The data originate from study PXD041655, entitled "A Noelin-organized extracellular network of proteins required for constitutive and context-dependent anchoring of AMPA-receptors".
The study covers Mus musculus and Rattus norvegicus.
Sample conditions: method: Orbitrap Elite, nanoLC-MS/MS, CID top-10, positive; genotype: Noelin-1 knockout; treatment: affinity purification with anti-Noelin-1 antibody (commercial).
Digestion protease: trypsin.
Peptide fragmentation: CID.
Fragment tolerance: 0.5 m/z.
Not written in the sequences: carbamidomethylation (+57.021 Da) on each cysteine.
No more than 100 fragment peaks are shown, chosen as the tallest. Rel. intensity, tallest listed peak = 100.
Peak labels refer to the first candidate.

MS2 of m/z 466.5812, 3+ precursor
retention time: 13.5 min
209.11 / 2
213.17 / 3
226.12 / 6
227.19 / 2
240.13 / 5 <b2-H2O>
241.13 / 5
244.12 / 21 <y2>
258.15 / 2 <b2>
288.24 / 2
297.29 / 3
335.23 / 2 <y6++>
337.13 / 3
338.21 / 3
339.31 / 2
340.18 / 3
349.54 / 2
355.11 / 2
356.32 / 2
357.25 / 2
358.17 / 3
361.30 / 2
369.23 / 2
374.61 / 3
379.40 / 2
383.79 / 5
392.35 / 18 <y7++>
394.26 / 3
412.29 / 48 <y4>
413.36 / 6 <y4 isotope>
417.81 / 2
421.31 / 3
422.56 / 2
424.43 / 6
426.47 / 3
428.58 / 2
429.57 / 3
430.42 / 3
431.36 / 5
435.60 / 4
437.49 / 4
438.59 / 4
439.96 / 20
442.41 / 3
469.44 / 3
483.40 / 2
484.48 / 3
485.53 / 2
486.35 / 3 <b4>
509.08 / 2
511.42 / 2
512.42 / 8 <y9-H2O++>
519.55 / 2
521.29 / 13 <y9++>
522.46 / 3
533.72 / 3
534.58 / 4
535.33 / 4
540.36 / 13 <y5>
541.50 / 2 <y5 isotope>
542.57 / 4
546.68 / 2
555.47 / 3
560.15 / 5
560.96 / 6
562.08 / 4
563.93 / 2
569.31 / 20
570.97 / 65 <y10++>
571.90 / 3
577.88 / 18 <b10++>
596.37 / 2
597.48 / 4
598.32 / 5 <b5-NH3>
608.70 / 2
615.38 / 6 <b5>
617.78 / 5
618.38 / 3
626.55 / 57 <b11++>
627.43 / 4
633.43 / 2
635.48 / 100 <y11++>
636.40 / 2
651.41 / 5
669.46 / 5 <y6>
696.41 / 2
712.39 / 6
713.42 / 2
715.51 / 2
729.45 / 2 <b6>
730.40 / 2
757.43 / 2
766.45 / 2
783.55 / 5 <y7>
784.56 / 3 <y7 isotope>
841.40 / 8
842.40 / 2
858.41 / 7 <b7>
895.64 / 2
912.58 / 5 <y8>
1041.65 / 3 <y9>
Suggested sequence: KEVEENEKPAPK - high, 99%
Molecular formula: C60H100N16O22
Mass error: +1.4 ppm
Intensity explained: 61%
Bond coverage: 10 of 11